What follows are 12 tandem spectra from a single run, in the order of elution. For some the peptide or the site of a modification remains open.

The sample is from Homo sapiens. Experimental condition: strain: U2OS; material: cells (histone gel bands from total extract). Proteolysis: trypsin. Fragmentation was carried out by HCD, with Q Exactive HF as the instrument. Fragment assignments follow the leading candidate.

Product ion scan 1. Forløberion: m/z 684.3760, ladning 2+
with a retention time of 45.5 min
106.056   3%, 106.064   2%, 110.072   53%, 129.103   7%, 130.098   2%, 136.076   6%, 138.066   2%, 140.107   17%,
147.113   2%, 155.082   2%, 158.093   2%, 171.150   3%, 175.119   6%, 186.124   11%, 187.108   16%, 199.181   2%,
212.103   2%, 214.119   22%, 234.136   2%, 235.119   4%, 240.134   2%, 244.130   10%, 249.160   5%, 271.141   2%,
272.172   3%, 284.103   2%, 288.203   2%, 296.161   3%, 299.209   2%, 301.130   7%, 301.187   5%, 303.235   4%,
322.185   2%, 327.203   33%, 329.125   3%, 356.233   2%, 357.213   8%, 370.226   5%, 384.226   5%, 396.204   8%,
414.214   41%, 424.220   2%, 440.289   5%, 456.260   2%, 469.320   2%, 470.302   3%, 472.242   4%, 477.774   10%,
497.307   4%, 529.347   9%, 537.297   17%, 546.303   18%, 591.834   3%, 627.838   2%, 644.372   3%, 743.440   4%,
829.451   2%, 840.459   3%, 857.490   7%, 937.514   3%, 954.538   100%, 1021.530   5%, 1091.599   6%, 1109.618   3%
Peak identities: imm. H 110.072 | imm. Y 136.076 | y1-NH3 158.093 | y1 175.119 | int NV-CO 186.124 | int PN 212.103 | int NV 214.119 | int HP 235.119 | a2 249.160 | int YH 301.130 | b3-H2O 396.204 | b3 414.214 | y8 2+ 477.774 | y4 529.347 | y9-H2O 2+ 537.297 | y9 2+ 546.303 | y10 2+ 627.838 | y5 644.372 | y6 743.440 | y7-NH3 840.459 | y7 857.490 | y8-NH3 937.514 | y8 954.538 | y9 1091.599
Ranking:
1. IYHPNVDK[+56.0262]LGR, 0.60
2. other, 0.40

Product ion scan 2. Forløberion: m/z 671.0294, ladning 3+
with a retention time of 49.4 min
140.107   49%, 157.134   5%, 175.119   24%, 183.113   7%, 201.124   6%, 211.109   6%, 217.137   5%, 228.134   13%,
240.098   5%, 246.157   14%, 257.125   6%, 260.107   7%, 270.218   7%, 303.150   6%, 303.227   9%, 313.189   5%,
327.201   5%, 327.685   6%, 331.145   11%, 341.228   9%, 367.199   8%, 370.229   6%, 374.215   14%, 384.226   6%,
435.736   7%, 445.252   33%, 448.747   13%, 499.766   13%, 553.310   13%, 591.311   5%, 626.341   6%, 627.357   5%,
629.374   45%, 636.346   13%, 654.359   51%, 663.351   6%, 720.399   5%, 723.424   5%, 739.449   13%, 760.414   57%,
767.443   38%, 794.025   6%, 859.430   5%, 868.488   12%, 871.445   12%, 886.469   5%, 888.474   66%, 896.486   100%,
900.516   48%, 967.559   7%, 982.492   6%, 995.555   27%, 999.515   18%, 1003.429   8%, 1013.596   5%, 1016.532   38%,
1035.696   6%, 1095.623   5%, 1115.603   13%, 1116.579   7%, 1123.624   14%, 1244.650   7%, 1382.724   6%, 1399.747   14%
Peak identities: y1 175.119 | int VQ 228.134 | y2 246.157 | int QQ 257.125 | int QM 260.107 | b5 2+ 327.685 | b2 341.228 | y3 374.215 | b6 2+ 384.226 | y4 445.252 | b7 2+ 448.747 | b4 553.310 | b10 2+ 626.341 | y5 629.374 | b5-H2O 636.346 | b5 654.359 | a6 739.449 | y6 760.414 | b6 767.443 | a7 868.488 | y7-NH3 871.445 | y7 888.474 | b7 896.486 | a8 967.559 | b8 995.555 | y8-NH3 999.515 | y8 1016.532 | y9 1115.603 | y10 1244.650 | b11 1382.724
Ranking:
1. RK[+56.0262]PDTIEVQQMK[+56.0262]AQAR, 0.90

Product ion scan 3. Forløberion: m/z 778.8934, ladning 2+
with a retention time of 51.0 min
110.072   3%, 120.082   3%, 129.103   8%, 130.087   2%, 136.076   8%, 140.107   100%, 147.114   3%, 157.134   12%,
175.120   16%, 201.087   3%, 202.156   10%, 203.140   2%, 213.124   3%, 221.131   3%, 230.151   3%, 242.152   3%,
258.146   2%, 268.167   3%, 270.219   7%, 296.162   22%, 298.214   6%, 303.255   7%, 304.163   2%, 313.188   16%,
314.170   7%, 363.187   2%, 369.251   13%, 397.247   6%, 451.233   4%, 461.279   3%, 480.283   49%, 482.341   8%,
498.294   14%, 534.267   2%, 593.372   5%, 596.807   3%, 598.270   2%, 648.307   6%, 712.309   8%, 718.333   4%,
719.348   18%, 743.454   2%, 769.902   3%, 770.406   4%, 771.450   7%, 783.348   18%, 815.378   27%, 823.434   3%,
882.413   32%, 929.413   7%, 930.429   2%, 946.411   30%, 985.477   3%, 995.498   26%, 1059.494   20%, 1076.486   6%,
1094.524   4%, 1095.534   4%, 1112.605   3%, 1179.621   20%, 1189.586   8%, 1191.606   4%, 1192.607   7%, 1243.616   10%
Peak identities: imm. F 120.082 | imm. Y 136.076 | y1 175.120 | b2-H2O 296.162 | y2 304.163 | b2 314.170 | y3 451.233 | int K[+56.0262]LY 461.279 | b3-H2O 480.283 | b3 498.294 | y4-CH4SO 534.267 | b4-H2O 593.372 | y4 598.270 | y5 712.309 | y6-CH4SO 719.348 | y6 783.348 | y7-CH4SO 882.413 | y7 946.411 | y8-CH4SO 995.498 | y8 1059.494 | y9-CH4SO 1179.621 | y9 1243.616
Ranking:
1. EK[+56.0262]K[+56.0262]LYANM[+15.9949]FER, 0.90

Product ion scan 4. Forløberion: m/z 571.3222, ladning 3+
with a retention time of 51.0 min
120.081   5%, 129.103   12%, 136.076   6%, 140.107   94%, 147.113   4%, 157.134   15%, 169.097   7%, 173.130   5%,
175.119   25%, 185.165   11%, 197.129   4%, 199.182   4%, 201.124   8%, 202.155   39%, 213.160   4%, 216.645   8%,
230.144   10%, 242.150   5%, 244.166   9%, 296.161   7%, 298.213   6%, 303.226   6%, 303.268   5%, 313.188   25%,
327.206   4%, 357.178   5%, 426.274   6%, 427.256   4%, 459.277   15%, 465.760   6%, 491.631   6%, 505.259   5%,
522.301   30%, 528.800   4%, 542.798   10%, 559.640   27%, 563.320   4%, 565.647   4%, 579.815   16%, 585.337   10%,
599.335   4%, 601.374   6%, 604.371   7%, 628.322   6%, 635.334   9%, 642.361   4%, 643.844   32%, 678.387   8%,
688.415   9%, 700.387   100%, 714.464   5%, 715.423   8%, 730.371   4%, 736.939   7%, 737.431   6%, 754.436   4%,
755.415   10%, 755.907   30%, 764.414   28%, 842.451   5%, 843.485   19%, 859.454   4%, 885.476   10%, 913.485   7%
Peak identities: a1 157.134 | y1 175.119 | y3 2+ 230.144 | int QL 242.150 | b2-NH3 296.161 | b2 313.188 | int LQD 357.178 | b3 426.274 | y3 459.277 | y8 2+ 465.760 | y9 2+ 522.301 | p-NH3 3+ 565.647 | y10 2+ 579.815 | y5-NH3 628.322 | y11-NH3 2+ 635.334 | y11 2+ 643.844 | y12 2+ 700.387 | y13-H2O 2+ 755.415 | y13-NH3 2+ 755.907 | y13 2+ 764.414 | y7-NH3 842.451 | y8-NH3 913.485
Ranking:
1. K[+56.0262]QLQDIATLADQRR, 0.85
2. other, 0.15

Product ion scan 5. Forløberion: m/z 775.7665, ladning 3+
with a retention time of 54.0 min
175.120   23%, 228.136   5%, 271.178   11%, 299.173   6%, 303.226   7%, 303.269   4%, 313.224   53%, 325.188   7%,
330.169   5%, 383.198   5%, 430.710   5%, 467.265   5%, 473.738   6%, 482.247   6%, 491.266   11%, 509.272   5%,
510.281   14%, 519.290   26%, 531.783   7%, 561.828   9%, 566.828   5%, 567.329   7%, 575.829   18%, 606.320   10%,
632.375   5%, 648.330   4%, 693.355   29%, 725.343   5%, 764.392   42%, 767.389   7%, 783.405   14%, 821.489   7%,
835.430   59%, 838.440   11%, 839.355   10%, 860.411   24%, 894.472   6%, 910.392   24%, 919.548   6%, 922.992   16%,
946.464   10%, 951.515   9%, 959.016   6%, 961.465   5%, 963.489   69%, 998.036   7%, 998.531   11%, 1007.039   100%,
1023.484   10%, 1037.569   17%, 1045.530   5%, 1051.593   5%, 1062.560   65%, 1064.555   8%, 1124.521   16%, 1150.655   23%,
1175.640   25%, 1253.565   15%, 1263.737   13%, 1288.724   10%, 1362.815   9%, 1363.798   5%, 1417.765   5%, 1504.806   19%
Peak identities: y1 175.120 | int VQ 228.136 | int VQA 299.173 | b2 313.224 | int SEL 330.169 | y9-NH3 2+ 473.738 | y9 2+ 482.247 | int PAGPSV 509.272 | b10-H2O 2+ 510.281 | y4 519.290 | y10 2+ 531.783 | b11-H2O 2+ 566.828 | b11-H2O 2+ iso1 567.329 | b11 2+ 575.829 | y5 606.320 | b12 2+ 632.375 | y6 693.355 | y7 764.392 | b8 821.489 | y8 835.430 | y17 2+ 894.472 | y18 2+ 922.992 | y9-NH3 946.464 | y9 963.489 | y20-H2O 2+ 998.036 | y20-NH3 2+ 998.531 | y20 2+ 1007.039 | b10 1037.569 | y10-NH3 1045.530 | y10 1062.560 | b11 1150.655 | y11 1175.640 | b12 1263.737 | y12 1288.724 | b13 1362.815 | y13 1417.765 | y14 1504.806
Ranking:
1. KK[+56.0262]PAGPSVSELIVQAASSSKER, 0.45
2. K[+56.0262]KPAGPSVSELIVQAASSSKER, 0.40
3. [+56.0262]-KKPAGPSVSELIVQAASSSKER, 0.05
The fragments leave the site open.

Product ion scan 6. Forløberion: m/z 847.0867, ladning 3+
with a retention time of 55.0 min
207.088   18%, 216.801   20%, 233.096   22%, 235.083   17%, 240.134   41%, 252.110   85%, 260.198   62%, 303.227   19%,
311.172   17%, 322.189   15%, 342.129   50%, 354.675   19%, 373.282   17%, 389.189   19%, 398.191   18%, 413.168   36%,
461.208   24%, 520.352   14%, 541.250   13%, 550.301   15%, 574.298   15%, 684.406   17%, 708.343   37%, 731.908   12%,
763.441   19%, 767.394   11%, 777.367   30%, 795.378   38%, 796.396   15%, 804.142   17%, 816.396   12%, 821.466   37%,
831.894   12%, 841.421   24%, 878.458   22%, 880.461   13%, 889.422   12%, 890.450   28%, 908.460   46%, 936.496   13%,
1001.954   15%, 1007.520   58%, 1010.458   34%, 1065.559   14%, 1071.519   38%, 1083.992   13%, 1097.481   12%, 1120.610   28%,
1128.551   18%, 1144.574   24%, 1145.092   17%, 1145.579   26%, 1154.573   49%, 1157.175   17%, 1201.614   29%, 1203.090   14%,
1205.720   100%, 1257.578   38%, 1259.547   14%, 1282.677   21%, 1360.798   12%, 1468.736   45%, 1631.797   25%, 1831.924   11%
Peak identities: b2-NH3 235.083 | b2 252.110 | y2 260.198 | b7 2+ 354.675 | y3 373.282 | b8-H2O 2+ 389.189 | b8 2+ 398.191 | y4 520.352 | b7 708.343 | y6 763.441 | b8-H2O 777.367 | b8 795.378 | y13 2+ 816.396 | p-NH3 3+ 841.421 | y7 878.458 | a9 880.461 | b9-H2O 890.450 | b9 908.460 | b18-NH3 2+ 1001.954 | y8 1007.520 | b18 2+ 1010.458 | y18 2+ 1065.559 | b10 1071.519 | b19 2+ 1083.992 | b11 1128.551 | y20 2+ 1144.574 | y9 1154.573 | y21 2+ 1201.614 | b12 1257.578 | y10 1282.677 | y12 1468.736 | y13 1631.797 | y15 1831.924
Ranking:
1. HNGTGGK[+56.0262]SIYGEKFEDENFILK, 0.90

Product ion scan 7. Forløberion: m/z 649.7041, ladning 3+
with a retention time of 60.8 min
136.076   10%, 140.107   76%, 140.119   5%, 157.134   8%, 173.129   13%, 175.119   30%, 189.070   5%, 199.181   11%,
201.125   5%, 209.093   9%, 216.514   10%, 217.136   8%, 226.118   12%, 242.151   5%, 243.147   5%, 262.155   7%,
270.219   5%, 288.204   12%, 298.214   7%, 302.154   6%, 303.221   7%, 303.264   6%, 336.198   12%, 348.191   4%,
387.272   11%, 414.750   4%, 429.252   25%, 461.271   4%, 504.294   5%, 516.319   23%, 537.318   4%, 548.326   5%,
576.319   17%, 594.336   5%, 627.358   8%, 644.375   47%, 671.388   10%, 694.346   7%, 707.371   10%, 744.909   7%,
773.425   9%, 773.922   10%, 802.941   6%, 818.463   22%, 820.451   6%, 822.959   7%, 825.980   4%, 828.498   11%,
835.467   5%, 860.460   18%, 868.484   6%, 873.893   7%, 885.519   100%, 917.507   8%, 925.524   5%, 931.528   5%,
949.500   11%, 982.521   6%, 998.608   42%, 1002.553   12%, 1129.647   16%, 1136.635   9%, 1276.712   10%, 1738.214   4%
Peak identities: y1 175.119 | b2-NH3 226.118 | int GK[+56.0262] 242.151 | b2 243.147 | y2 288.204 | int MLG 302.154 | b5 2+ 336.198 | y3 387.272 | y6 2+ 414.750 | int PFK[+56.0262] 429.252 | y4 516.319 | int PFK[+56.0262]F 576.319 | y5 644.375 | b5 671.388 | b6 818.463 | int PFK[+56.0262]FML 820.451 | y6 828.498 | y7-NH3 868.484 | y7 885.519 | b7 949.500 | y8 998.608 | y9 1129.647 | y10 1276.712
Ranking:
1. NKPFK[+56.0262]FMLGK[+56.0262]QEVIR, 0.90

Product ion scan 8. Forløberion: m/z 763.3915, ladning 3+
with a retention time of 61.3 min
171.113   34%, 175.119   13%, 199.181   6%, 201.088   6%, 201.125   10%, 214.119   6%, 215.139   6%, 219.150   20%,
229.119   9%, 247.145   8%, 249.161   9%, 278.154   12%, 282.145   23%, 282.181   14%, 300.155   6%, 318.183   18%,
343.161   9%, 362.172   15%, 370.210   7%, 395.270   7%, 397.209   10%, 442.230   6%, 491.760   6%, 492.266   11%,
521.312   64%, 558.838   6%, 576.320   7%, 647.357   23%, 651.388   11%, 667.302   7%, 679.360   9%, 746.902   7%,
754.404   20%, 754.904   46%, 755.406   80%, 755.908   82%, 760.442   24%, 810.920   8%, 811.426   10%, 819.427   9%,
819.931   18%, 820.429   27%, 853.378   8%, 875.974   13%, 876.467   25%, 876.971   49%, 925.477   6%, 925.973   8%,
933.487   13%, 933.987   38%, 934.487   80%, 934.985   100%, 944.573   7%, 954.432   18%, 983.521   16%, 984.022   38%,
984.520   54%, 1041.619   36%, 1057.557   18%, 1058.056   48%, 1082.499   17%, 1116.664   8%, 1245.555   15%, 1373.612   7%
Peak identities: b3 214.119 | y2 278.154 | b4 343.161 | b5 442.230 | y9 2+ 521.312 | y5 576.320 | y6 647.357 | b7-NH3 667.302 | y7 760.442 | y8 944.573 | y9 1041.619
Ranking:
1. AAAEVNQDYGLDPK[+56.0262]IANAIMK, 0.40
2. other, 0.60

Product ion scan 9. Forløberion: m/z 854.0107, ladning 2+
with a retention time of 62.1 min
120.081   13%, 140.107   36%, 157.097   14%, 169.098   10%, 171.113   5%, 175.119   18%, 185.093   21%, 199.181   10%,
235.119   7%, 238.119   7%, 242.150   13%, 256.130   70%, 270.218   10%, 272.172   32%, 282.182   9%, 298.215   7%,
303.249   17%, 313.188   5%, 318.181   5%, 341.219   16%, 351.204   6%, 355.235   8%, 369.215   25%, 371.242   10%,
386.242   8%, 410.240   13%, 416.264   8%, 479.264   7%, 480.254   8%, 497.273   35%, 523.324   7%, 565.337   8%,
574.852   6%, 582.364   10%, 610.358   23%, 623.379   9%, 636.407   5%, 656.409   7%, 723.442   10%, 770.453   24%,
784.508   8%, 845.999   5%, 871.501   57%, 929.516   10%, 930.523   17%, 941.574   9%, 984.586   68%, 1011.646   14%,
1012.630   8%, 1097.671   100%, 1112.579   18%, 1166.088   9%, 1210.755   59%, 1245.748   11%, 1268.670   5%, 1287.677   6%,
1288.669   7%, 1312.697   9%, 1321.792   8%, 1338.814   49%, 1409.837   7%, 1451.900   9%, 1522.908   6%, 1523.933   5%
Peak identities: a2 157.097 | int PA 169.098 | y1 175.119 | b2 185.093 | b3-H2O 238.119 | int LQ 242.150 | b3 256.130 | y2 272.172 | int PAL 282.182 | int ALQ 313.188 | a4 341.219 | b4-H2O 351.204 | int LQI 355.235 | b4 369.215 | y3 371.242 | int PALQ 410.240 | b5-H2O 479.264 | b5 497.273 | int PALQI 523.324 | a6 582.364 | b6 610.358 | int PALQIL 636.407 | y5 656.409 | b7 723.442 | y6 770.453 | y7 871.501 | y8 984.586 | y9 1097.671 | y10 1210.755 | y11-NH3 1321.792 | y11 1338.814 | y12 1451.900
Ranking:
1. SPALQILLTNTK[+56.0262]VPR, 0.90

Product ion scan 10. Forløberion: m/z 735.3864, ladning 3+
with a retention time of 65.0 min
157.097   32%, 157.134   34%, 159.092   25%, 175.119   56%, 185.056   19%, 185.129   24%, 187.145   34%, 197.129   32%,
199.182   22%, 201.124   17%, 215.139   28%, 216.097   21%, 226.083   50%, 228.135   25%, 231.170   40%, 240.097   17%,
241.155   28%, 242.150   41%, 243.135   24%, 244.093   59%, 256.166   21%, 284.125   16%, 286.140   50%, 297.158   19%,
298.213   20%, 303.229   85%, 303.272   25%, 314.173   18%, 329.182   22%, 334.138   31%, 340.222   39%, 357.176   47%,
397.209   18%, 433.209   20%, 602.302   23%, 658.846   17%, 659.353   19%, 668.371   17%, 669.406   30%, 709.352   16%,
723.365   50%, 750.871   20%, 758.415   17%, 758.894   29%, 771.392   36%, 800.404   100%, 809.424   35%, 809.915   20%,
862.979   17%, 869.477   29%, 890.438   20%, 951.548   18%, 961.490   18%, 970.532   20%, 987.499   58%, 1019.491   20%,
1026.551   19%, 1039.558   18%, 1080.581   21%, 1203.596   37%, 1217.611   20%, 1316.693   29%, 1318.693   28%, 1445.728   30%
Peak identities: b2 157.097 | int SGA 216.097 | y2 231.170 | b3 286.140 | int LEA 314.173 | int TIN 329.182 | int GEF 334.138 | int INE 357.176 | b4 433.209 | b11 2+ 602.302 | b12 2+ 658.846 | b12 2+ iso1 659.353 | b13 2+ 723.365 | b14 2+ 758.894 | b15-H2O 2+ 800.404 | b15 2+ 809.424 | b9 890.438 | b18 2+ 987.499 | b10 1019.491 | b11 1203.596 | b12 1316.693 | b13 1445.728
Ranking:
1. VGEFSGANKEK[+56.0262]LEATINELV, 0.90

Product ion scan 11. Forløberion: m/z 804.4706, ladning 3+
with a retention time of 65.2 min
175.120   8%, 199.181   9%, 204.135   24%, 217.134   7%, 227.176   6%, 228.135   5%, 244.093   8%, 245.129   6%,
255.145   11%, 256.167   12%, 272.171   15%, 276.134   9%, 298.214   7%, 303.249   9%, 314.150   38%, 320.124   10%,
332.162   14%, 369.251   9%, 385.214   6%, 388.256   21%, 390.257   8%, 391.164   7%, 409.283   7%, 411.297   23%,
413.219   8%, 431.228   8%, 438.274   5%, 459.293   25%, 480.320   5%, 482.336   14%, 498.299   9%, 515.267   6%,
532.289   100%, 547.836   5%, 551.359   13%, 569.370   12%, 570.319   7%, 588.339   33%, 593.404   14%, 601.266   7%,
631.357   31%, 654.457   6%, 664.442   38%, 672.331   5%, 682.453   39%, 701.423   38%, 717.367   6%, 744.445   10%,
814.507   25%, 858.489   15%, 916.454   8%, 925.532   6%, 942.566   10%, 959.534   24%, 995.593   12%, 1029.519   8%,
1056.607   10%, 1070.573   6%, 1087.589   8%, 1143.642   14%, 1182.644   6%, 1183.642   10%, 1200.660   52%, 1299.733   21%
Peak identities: a2 199.181 | y2 204.135 | int PF-CO 217.134 | b2 227.176 | int PF 245.129 | int K[+56.0262]A 256.167 | int LK[+56.0262] 298.214 | int PFS-H2O 314.150 | int PFS 332.162 | int LK[+56.0262]A 369.251 | y3 388.256 | b7 2+ 390.257 | b3 411.297 | int PFSV 431.228 | y4 459.293 | b4 482.336 | b9-H2O 2+ 498.299 | b10-H2O 2+ 547.836 | b5-H2O 551.359 | b5 569.370 | y5 588.339 | a6 654.457 | b6-H2O 664.442 | b6 682.453 | y6 701.423 | y7 814.507 | y8-NH3 925.532 | y8 942.566 | b9-H2O 995.593 | y9 1056.607 | y10 1143.642 | y11-H2O 1182.644 | y11-NH3 1183.642 | y11 1200.660 | y12 1299.733
Ranking:
1. LLK[+56.0262]ASIPFSVVGSNQLIEAK[+56.0262]GK, 0.90

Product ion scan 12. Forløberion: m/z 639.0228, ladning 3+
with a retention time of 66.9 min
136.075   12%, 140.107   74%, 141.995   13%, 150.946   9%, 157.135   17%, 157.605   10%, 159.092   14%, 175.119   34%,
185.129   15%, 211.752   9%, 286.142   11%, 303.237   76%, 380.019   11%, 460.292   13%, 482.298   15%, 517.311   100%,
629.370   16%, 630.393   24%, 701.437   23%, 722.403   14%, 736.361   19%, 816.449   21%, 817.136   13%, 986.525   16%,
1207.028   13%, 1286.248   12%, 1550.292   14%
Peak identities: int AI-CO 157.135 | y1 175.119 | int AI 185.129 | y3 460.292 | b5 482.298 | y4 517.311 | b6 629.370 | y5 630.393 | y6 701.437 | y7 816.449 | b9 986.525
Ranking:
1. APSIIFIDELDAIGTK[+56.0262]R, 0.90